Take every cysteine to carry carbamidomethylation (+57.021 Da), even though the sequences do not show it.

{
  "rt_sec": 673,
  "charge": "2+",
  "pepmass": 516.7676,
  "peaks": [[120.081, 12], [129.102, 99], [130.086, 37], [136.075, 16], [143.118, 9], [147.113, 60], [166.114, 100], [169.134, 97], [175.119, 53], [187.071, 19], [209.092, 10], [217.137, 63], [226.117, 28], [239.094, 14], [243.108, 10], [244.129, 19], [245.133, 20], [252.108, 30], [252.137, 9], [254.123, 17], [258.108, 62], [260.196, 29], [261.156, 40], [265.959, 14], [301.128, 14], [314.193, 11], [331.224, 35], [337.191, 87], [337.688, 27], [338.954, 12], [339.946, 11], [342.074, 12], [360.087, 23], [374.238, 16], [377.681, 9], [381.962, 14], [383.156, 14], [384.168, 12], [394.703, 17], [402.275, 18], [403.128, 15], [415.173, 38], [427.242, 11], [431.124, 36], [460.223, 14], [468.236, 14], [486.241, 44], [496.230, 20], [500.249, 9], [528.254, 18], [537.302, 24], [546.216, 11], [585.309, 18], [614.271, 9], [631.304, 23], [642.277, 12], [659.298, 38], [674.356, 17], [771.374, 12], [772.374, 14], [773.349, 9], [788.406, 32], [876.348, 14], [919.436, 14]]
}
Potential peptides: {"LMNHYINK": "secure"}
Modified residues: none
Share of listed intensity explained: 42%
Backbone bonds with an ion: 7 of 7
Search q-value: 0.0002
Source protein: Protein Z-dependent protease inhibitor (SERPINA10, Q9UK55)
Taxon: Homo sapiens
Stretches of unproven order: none
What each peak is: 129.10 y1-H2O | 130.09 y1-NH3 | 136.08 immonium Y | 147.11 y1 | 217.14 a2 | 244.13 y2-NH3 | 245.13 b2 | 261.16 y2 | 337.69 y5^2 | 374.24 y3 | 394.70 y6^2 | 415.17 int NHY | 460.22 y7^2 | 468.24 a4 | 496.23 b4 | 528.25 int NHYI | 537.30 y4 | 631.30 a5 | 642.28 b5-NH3 | 659.30 b5 | 674.36 y5 | 771.37 y6-NH3 | 772.37 b6 | 788.41 y6 | 919.44 y7

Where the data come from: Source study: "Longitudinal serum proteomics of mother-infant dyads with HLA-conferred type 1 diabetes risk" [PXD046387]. The biological material was derived from Homo sapiens. Sample conditions: material: serum; clinical group: HLA-conferred type 1 diabetes risk; time: time of delivery. Proteins were subjected to digestion with trypsin. Precursors were fragmented using HCD; instrument: Q Exactive HF.